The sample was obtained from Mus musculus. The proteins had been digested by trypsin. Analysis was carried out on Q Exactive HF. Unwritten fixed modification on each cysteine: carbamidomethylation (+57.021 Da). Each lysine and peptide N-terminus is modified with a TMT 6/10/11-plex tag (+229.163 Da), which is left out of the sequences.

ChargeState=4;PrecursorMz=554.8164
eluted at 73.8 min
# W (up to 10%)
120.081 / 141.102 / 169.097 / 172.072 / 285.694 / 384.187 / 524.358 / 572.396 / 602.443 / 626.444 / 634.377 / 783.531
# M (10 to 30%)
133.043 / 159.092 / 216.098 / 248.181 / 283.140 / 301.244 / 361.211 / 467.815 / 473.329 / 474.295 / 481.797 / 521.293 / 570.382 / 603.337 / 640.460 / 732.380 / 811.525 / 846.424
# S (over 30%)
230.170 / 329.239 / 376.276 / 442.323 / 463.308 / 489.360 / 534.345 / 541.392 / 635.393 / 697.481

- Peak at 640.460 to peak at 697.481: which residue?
  Gap: 57.021 | Match: glycine (G) | Residue mass: 57.021

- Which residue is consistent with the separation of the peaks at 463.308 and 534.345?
  The separation is 71.037, consistent with alanine (A) at residue mass 71.037.

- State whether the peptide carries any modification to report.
  No modifications to list.

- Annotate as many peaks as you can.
  y1 at 376.28 | y2 at 463.31 | y3 at 534.35 | y4 at 635.39 | b1 at 329.24 | b2 at 442.32 | b3 at 541.39 | b4 at 640.46 | b5 at 697.48 | b6 at 811.53 | a1 at 301.24 | a6 at 783.53 | internal PA-CO at 141.10 | internal PA at 169.10 | internal GN at 172.07 | internal NT at 216.10 | internal NPA at 283.14 | internal PANT at 384.19 | Imm-C(cam) at 133.04 | tag ion at 230.17

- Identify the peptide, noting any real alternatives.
  VIVVGNPANTNCLTASK (high, 99%)